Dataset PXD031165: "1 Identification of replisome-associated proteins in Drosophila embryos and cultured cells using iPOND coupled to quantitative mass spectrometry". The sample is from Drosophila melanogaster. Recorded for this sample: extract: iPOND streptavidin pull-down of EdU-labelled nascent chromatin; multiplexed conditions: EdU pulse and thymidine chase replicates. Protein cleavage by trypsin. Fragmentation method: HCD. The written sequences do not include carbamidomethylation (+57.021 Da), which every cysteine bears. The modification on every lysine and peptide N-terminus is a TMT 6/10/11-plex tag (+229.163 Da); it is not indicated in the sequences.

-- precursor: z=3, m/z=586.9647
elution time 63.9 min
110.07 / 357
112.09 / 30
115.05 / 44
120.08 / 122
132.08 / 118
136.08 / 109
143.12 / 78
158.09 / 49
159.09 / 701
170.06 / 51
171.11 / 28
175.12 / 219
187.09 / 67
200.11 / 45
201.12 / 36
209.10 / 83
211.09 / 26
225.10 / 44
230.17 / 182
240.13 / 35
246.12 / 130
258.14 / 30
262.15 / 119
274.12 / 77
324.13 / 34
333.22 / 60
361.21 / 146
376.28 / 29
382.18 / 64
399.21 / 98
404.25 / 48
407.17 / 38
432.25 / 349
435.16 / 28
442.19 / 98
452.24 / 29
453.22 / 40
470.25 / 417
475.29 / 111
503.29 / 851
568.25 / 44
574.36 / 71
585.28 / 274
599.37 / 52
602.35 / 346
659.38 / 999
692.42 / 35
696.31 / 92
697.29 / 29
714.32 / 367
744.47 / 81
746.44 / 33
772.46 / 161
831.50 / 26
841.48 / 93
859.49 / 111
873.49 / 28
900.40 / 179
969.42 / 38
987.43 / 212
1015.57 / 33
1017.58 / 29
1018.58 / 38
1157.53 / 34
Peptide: MAAVGLSWEDAHSR (very high)
Elemental formula: C73[13C]4H120N21[15N]O23S | Precursor error: +0.0 ppm | Intensity explained: 90% | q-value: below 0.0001 | Neutral mass: 1757.872 Da | Order not shown by the fragments: none
Peaks accounted for:
Imm-H: 110.07
Imm-R-NH3: 112.09
int. AV-CO: 143.12
y1-NH3: 158.09
Imm-W: 159.09
int. AV: 171.11
y1: 175.12
y3 2+: 200.11
int. LS: 201.12
int. AH: 209.10
int. HS: 225.10
intact tag: 230.17
int. GLS-H2O: 240.13
int. SW-CO: 246.12
int. GLS: 258.14
y2: 262.15
int. SW: 274.12
int. DAH: 324.13
a1: 333.22
b1: 361.21
y3-NH3: 382.18
y3: 399.21
a2: 404.25
b2: 432.25
y7-NH3 2+: 442.19
y4-H2O: 452.24
y4-NH3: 453.22
y4: 470.25
a3: 475.29
b3: 503.29
y5-NH3: 568.25
a4: 574.36
y5: 585.28
b4: 602.35
b5: 659.38
y6-H2O: 696.31
y6-NH3: 697.29
y6: 714.32
a6: 744.47
b6: 772.46
a7: 831.50
b7-H2O: 841.48
b7: 859.49
y7: 900.40
y8-H2O: 969.42
y8: 987.43
y10: 1157.53